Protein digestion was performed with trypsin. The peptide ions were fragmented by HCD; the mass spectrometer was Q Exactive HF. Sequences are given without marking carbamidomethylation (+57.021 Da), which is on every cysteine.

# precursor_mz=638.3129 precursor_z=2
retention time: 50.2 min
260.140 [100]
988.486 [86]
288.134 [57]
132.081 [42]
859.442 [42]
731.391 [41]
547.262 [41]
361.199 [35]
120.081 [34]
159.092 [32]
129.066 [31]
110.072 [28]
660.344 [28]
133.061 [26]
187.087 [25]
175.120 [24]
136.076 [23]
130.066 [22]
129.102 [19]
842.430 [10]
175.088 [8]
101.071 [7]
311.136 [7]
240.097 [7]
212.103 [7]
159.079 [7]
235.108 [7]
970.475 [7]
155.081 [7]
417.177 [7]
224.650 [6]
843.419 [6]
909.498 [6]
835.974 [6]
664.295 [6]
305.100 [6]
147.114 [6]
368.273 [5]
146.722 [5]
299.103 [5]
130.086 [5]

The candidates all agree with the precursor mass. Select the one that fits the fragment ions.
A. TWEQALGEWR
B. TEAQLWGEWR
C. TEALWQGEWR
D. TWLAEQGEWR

It is A, TWEQALGEWR.

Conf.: 99%
Fragment assignments: {"y1": 175.120, "y2": 361.199, "y4": 547.262, "y5": 660.344, "y6": 731.391, "y7": 859.442, "y8": 988.486, "b2": 288.134, "b3": 417.177, "y8-H2O": 970.475, "a2": 260.140, "immonium Q": 101.071, "immonium W": 159.092}